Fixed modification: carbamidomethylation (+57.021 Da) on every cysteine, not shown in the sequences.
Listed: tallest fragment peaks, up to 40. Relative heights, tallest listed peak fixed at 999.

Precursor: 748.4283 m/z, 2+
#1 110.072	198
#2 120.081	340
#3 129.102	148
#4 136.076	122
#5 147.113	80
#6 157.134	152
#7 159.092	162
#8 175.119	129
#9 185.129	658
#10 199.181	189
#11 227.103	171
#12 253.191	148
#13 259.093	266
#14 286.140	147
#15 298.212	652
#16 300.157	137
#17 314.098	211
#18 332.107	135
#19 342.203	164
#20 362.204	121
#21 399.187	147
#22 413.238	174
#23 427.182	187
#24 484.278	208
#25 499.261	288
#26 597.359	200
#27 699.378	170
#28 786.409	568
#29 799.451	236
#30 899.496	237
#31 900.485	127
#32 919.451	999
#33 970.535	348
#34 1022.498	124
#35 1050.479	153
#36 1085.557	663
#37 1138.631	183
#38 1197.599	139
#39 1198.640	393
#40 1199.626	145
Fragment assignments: 147.113 [y_1 +K], 362.204 [y_3 +SQ], 499.261 [y_4 +H], 699.378 [y_6 +TV], 786.409 [y_7 +S], 899.496 [y_8 +L], 970.535 [y_9 +A], 1085.557 [y_10 +D], 1198.640 [y_11 +L], 185.129 [b_2 +LA], 298.212 [b_3 +L], 597.359 [b_6 +LDA], 129.102 [y_1-H2O], 157.134 [a_2], 300.157 [internal-LDA], 342.203 [internal-LLD], 413.238 [internal-ALLD], 110.072 [immonium H]
Candidates, best first: {"LALLDALSTVHSQK": "99%"}
Chemical formula: C66H114N18O21 | Intensity explained: 53% | From protein: Ribosome biogenesis protein BMS1 homolog (BMS1, Q14692) | Protein's organism: Homo sapiens | Residues whose order the peaks leave open: L1-A2, T9-V10, S12-Q13

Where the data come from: The origin of the sample is Homo sapiens. Experimental condition: run type: fraction series; strain: Hep3B; material: cells; health: hepatocellular carcinoma; method: Q Exactive, data-dependent LC-MS/MS; fraction: fraction 19. Fragmentation type: HCD.